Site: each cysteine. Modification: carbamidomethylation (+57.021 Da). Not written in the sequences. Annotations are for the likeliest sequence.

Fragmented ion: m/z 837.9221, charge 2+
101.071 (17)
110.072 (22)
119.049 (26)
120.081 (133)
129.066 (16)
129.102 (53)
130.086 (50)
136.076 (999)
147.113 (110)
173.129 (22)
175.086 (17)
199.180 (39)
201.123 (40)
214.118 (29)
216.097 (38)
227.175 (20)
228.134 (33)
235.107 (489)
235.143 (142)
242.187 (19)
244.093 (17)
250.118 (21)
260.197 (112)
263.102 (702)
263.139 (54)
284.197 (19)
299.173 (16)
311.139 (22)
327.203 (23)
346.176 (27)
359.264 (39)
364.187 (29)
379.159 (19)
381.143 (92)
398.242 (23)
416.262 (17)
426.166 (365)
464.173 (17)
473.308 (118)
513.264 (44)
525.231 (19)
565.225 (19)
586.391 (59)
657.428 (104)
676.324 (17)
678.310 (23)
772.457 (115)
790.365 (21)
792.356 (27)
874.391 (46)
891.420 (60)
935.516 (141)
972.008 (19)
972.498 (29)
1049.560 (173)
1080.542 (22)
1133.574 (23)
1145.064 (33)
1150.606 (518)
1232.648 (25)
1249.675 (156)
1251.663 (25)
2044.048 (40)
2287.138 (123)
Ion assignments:
- 147.11: y1 +K
- 260.20: y2 +L
- 359.26: y3 +V
- 473.31: y4 +N
- 586.39: y5 +L
- 657.43: y6 +A
- 772.46: y7 +D
- 935.52: y8 +Y
- 1049.56: y9 +N
- 1150.61: y10 +T
- 1249.68: y11 +V
- 263.10: b2 +DF
- 426.17: b3 +Y
- 525.23: b4 +V
- 129.10: y1-H2O
- 130.09: y1-NH3
- 242.19: y2-H2O
- 1133.57: y10-NH3
- 1232.65: y11-NH3
- 235.11: a2
- 173.13: int(VT-CO)
- 201.12: int(VT)
- 214.12: int(NV)
- 216.10: int(TN)
- 228.13: int(LN)
- 235.14: int(YV-CO)
- 263.14: int(YV)
- 299.17: int(ALN)
- 311.14: int(FY)
- 327.20: int(LNV)
- 346.18: int(YVT-H2O)
- 364.19: int(YVT)
- 379.16: int(TNY)
- 398.24: int(ALNV)
- 464.17: int(NYDA)
- 120.08: Imm-F
- 136.08: Imm-Y
Top hit: DFYVTNYDALNVLK - 99%
Modifications: none
Theoretical neutral mass: 1673.8301 Da
Share of listed intensity explained: 85%
Bonds covered: 12 of 13
Source protein: Collagen alpha-6(VI) chain (col6a4a, A0AB32TBZ3)
Protein positions: 775-788
Organism: Danio rerio
Neutral mass: 1673.830 Da
Order not fixed by the main ion series: D1-F2

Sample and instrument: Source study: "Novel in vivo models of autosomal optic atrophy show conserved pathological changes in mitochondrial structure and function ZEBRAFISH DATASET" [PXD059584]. The biological material was derived from Danio rerio. The protease used was trypsin. The mass spectrometer was Q Exactive. The software merged each recognised isotope cluster into one peak at charge 1.